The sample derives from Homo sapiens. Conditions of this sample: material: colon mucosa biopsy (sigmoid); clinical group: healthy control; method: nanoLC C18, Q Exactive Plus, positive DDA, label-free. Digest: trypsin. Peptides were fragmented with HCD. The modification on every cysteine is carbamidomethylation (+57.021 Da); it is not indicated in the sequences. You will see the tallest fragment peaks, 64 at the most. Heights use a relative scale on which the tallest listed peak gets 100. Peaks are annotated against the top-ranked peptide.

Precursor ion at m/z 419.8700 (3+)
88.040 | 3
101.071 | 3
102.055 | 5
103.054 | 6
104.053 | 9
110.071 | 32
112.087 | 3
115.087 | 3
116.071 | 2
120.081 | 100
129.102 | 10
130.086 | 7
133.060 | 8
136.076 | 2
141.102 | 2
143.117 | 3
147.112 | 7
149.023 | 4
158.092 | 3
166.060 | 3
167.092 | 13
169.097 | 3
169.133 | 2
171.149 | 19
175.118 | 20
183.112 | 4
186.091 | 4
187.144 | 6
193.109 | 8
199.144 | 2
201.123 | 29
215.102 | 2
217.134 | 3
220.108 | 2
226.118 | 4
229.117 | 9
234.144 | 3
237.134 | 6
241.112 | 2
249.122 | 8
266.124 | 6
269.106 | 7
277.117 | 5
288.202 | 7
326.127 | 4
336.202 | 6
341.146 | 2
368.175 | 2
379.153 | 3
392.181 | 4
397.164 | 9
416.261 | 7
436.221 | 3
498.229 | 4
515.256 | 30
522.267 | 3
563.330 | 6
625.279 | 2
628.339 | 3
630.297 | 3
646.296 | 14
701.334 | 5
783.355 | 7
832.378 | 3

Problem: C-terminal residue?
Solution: R, that is, arginine.

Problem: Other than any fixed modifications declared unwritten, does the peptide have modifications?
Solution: None to report.

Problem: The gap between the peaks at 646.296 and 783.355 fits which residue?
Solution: A residue mass of 137.059, that of histidine (H), matches the observed gap of 137.059.

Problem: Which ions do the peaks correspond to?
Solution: y1 +R 175.118 | y4 +PQD 515.256 | y5 +M 646.296 | y6 +H 783.355 | y6(2+) 392.181 | b2 +FE 277.117 | y1-NH3 158.092 | y4-NH3 498.229 | a2 249.122 | VV-CO internal 171.149 | VV internal 199.144 | EV-CO internal 201.123 | PQ internal 226.118 | EV internal 229.117 | VH internal 237.134 | HM-CO internal 241.112 | HM internal 269.106 | VVH internal 336.202 | PQD internal 341.146 | VHM internal 368.175 | imm(D) 88.040 | imm(Q) 101.071 | imm(E) 102.055 | imm(M) 104.053 | imm(H) 110.071 | imm(R-NH3) 112.087 | imm(F) 120.081

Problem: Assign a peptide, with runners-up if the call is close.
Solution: FEVVHMPQDR
Certainty: 98%

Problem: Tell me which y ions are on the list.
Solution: y1, y4, y5 and y6.

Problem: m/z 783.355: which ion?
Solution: Identity of m/z 783.355: y6 - the last 6 residues (HMPQDR), charge 1+.

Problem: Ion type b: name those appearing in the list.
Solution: b2.